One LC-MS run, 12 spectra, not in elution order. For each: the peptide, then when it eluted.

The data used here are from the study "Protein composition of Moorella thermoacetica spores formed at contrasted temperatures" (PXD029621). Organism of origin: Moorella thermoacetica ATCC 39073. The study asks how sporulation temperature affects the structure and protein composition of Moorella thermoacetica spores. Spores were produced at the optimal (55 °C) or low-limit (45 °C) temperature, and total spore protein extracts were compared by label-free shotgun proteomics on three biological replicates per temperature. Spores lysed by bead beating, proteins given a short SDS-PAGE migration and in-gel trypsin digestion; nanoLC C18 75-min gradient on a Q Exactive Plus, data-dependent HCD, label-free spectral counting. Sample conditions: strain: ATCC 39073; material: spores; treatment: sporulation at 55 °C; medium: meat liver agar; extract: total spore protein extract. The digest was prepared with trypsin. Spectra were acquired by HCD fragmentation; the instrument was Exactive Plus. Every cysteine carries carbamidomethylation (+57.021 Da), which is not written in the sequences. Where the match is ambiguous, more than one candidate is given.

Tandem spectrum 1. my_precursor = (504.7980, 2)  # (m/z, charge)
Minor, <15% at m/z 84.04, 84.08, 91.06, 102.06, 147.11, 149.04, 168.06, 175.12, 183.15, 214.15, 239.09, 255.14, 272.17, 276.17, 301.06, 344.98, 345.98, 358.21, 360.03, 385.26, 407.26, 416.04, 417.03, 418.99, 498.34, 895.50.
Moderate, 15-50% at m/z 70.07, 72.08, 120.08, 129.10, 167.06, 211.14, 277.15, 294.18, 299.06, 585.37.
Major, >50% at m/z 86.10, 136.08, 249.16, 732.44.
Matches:
#1 LYFSLLPR	99%
Peak assignments:
70.07 → imm. P
86.10 → imm. L/I
120.08 → imm. F
136.08 → imm. Y
175.12 → y1+
183.15 → int. LP-CO
211.14 → int. LP
249.16 → a2+
255.14 → y2-NH3+
272.17 → y2+
277.15 → b2+
358.21 → y6-NH3++
385.26 → y3+
498.34 → y4+
585.37 → y5+
732.44 → y6+
895.50 → y7+
Eluted at 67.5 min

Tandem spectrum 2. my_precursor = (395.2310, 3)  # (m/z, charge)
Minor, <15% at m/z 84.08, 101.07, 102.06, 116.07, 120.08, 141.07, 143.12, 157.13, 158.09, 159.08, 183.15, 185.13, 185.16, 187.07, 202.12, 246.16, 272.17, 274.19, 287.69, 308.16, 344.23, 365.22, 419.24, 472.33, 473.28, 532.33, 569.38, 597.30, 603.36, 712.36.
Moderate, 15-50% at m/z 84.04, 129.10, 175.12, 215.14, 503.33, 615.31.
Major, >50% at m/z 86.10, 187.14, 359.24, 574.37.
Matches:
#1 TERLDPILAR	99%
Peak assignments:
84.04 → imm. E-H2O
86.10 → imm. L/I
102.06 → imm. E
158.09 → y1-NH3+
175.12 → y1+
246.16 → y2+
308.16 → b5++
359.24 → y3+
472.33 → y4+
569.38 → y5+
597.30 → b5-H2O+
615.31 → b5+
712.36 → b6+
Eluted at 36.9 min

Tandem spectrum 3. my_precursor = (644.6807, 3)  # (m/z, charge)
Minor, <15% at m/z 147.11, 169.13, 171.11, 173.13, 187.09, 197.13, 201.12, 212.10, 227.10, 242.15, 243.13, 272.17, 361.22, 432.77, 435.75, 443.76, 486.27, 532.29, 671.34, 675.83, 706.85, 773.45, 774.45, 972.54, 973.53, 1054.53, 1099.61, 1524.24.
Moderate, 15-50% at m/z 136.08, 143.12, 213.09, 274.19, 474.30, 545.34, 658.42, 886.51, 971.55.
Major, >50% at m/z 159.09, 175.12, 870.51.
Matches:
#1 GIWFSELQTPDLAISVR	99%
Peak assignments:
143.12 → a2+
159.09 → imm. W
171.11 → b2+
173.13 → int. IS-CO
175.12 → y1+
201.12 → int. IS
213.09 → int. PD
242.15 → int. LQ
243.13 → int. EL
274.19 → y2+
361.22 → y3+
435.75 → y8++
474.30 → y4+
486.27 → y9++
545.34 → y5+
658.42 → y6+
773.45 → y7+
870.51 → y8+
971.55 → y9+
1099.61 → y10+
Eluted at 79.9 min

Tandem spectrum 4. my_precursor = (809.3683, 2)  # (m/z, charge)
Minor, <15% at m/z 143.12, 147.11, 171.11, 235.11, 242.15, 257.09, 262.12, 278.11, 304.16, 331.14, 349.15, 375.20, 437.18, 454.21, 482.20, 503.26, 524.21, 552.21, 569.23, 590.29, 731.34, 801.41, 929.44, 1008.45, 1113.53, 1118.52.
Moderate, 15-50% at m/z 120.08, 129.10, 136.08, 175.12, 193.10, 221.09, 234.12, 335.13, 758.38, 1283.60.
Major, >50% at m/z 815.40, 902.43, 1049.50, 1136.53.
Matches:
#1 GYNFSFSGPASQAER	99%
Peak assignments:
120.08 → imm. F
136.08 → imm. Y
175.12 → y1+
193.10 → a2+
221.09 → b2+
234.12 → int. NF-CO
235.11 → int. FS
262.12 → int. NF
278.11 → int. YN
304.16 → y2+
331.14 → int. NFS-H2O
335.13 → b3+
349.15 → int. NFS
375.20 → y3+
454.21 → a4+
482.20 → b4+
503.26 → y4+
552.21 → b5-NH3+
569.23 → b5+
590.29 → y5+
758.38 → y7+
815.40 → y8+
902.43 → y9+
1049.50 → y10+
1118.52 → y11-H2O+
1136.53 → y11+
1283.60 → y12+
Eluted at 49.8 min

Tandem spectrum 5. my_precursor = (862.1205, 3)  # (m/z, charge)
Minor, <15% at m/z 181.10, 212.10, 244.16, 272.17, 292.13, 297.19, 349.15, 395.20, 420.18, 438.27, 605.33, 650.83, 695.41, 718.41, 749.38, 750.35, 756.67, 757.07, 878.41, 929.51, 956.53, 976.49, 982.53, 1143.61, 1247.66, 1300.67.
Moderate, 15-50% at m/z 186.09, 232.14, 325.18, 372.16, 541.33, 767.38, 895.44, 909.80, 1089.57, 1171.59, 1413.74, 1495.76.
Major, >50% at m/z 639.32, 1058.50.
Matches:
#1 GQWISFKELPGGLIYQQPFYGR	99%
Peak assignments:
186.09 → b2+
212.10 → int. PGG
232.14 → y2+
292.13 → int. YQ
325.18 → int. LPGG
372.16 → b3+
395.20 → y3+
420.18 → int. YQQ
438.27 → int. PGGLI
639.32 → y5+
650.83 → b12++
750.35 → y6-NH3+
767.38 → y6+
878.41 → y7-NH3+
895.44 → y7+
976.49 → b8+
1058.50 → y8+
1089.57 → b9+
1171.59 → y9+
1300.67 → b12+
1413.74 → b13+
1495.76 → y13+
Eluted at 74.5 min

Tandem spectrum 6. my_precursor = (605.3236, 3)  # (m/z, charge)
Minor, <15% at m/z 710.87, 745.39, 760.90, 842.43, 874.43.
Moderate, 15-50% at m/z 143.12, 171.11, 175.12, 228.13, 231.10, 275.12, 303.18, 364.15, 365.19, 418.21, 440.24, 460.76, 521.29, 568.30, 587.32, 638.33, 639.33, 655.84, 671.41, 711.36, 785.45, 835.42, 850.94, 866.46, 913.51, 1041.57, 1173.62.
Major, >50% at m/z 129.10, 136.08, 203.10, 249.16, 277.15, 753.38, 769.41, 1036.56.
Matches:
#1 IYVQHHGILNAQHQR	99%
Peak assignments:
136.08 → imm. Y
143.12 → int. GI-CO
171.11 → int. GI
175.12 → y1+
228.13 → int. VQ
249.16 → a2+
275.12 → int. HH
277.15 → b2+
303.18 → y2+
365.19 → int. VQH
418.21 → b7++
440.24 → y3+
568.30 → y4+
587.32 → y10++
639.33 → y5+
655.84 → y11++
711.36 → y12-NH3++
753.38 → y6+
760.90 → y13-NH3++
769.41 → y13++
835.42 → b7+
842.43 → y14-NH3++
850.94 → y14++
866.46 → y7+
1036.56 → y9+
1173.62 → y10+
Eluted at 21.8 min

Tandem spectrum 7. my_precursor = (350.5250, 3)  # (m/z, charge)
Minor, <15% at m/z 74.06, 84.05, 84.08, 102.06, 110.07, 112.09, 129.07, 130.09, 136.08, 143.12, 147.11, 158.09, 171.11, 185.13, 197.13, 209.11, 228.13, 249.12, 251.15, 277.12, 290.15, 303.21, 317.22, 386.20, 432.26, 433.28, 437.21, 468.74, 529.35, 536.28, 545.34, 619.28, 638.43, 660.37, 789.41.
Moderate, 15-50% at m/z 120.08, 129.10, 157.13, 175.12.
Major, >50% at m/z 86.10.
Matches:
#1 IFEDIEKR	99%
Peak assignments:
84.05 → imm. E-H2O
84.08 → imm. K-NH3
86.10 → imm. L/I
102.06 → imm. E
112.09 → imm. R-NH3
120.08 → imm. F
158.09 → y1-NH3+
175.12 → y1+
249.12 → int. FE-CO
277.12 → int. FE
303.21 → y2+
386.20 → y6-H2O++
432.26 → y3+
468.74 → y7++
545.34 → y4+
660.37 → y5+
789.41 → y6+
Eluted at 31.5 min

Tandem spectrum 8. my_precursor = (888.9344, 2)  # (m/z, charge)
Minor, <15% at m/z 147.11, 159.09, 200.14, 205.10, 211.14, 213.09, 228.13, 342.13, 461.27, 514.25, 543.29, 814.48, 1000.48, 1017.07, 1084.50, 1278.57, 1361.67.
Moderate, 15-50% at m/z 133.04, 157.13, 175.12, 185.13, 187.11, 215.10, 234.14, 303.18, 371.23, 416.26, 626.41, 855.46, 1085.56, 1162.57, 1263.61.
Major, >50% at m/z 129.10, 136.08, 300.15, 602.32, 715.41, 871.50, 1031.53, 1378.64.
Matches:
#1 LADVDTMCGVIGELGAR	99%
Peak assignments:
133.04 → imm. C(cam)
157.13 → a2+
175.12 → y1+
185.13 → b2+
187.11 → int. DV-CO
215.10 → int. DV
300.15 → b3+
303.18 → y3+
416.26 → y4+
514.25 → b5+
602.32 → y6+
715.41 → y7+
814.48 → y8+
871.50 → y9+
1031.53 → y10+
1162.57 → y11+
1263.61 → y12+
1378.64 → y13+
Eluted at 66.5 min

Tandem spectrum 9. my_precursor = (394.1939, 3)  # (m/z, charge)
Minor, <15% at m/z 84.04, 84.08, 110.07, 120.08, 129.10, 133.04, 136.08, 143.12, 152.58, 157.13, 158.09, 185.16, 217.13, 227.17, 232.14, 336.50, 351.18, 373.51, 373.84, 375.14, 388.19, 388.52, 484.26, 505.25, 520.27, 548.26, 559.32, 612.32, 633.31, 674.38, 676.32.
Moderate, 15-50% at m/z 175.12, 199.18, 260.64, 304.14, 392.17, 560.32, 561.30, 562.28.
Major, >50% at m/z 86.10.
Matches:
#1 RM(+15.99)PFAGICGR	99%
Peak assignments:
86.10 → imm. L/I
120.08 → imm. F
133.04 → imm. C(cam)
152.58 → b2++
158.09 → y1-NH3+
175.12 → y1+
232.14 → y2+
304.14 → b2+
375.14 → y3-NH3+
388.19 → prec-H2O+++
388.52 → prec-NH3+++
392.17 → y3+
484.26 → b4-CH4SO+
505.25 → y4+
520.27 → a4+
548.26 → b4+
562.28 → y5+
612.32 → b6-CH4SO+
633.31 → y6+
676.32 → b6+
Eluted at 30.1 min

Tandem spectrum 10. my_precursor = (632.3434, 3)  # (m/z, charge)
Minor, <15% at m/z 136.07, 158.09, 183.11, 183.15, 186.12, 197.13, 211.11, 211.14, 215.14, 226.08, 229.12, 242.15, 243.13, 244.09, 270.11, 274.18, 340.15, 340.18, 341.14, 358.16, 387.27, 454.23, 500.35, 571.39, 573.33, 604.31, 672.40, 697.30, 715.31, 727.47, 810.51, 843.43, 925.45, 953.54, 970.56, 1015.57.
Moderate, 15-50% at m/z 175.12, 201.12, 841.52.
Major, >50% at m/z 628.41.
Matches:
#1 EVELEDPLENVGALLVR	99%
Peak assignments:
158.09 → y1-NH3+
175.12 → y1+
183.15 → int. PL-CO
201.12 → a2+
211.11 → b2-H2O+
211.14 → int. PL
215.14 → int. EL-CO
226.08 → int. EN-H2O
229.12 → b2+
242.15 → int. GAL
243.13 → int. EL
244.09 → int. EN
274.18 → y2+
340.15 → b3-H2O+
340.18 → int. PLE
358.16 → b3+
387.27 → y3+
454.23 → int. PLEN
500.35 → y4+
571.39 → y5+
628.41 → y6+
697.30 → b6-H2O+
715.31 → b6+
727.47 → y7+
841.52 → y8+
925.45 → b8+
953.54 → y9-NH3+
970.56 → y9+
Eluted at 82.9 min

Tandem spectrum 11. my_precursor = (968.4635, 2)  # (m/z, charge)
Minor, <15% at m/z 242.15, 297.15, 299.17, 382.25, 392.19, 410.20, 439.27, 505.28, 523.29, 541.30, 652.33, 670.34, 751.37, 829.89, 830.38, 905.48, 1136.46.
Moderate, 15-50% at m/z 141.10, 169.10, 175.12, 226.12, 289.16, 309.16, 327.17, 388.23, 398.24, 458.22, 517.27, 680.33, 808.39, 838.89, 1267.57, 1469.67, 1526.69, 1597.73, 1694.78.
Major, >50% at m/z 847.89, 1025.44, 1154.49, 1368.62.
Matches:
#1 AGLPAGTTLEGCGAYEVNR	99%
Peak assignments:
141.10 → int. PA-CO
169.10 → int. PA
175.12 → y1+
226.12 → int. PAG
242.15 → b3+
289.16 → y2+
327.17 → int. PAGT
388.23 → y3+
517.27 → y4+
541.30 → int. PAGTTL
680.33 → y5+
751.37 → y6+
808.39 → y7+
838.89 → y16-H2O++
847.89 → y16++
1025.44 → y9+
1154.49 → y10+
1267.57 → y11+
1368.62 → y12+
1469.67 → y13+
1526.69 → y14+
1597.73 → y15+
1694.78 → y16+
Eluted at 46.6 min

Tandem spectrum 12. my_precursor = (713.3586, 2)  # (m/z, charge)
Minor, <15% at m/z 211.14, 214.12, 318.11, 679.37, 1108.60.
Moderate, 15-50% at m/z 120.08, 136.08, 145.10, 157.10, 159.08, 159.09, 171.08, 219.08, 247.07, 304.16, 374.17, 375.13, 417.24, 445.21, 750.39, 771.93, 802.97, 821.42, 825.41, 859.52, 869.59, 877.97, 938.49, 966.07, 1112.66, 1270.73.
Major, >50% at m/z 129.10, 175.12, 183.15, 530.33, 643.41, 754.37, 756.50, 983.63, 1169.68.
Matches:
#1 DMAGLLAPFEAYK	99%
Peak assignments:
120.08 → imm. F
129.10 → y1-H2O+
136.08 → imm. Y
219.08 → a2+
247.07 → b2+
318.11 → b3+
374.17 → int. PFE
375.13 → b4+
445.21 → int. APFE
754.37 → y6+
825.41 → y7+
938.49 → y8+
1108.60 → y10+
Another precursor seems to contribute: GVTGENLLILLER [z=2] - b2+ 157.10, y1+ 175.12, y2+ 304.16, y3+ 417.24, y4+ 530.33, y5+ 643.41, y6+ 756.50, y9+ 1112.66, y10+ 1169.68, y11+ 1270.73
Eluted at 77.8 min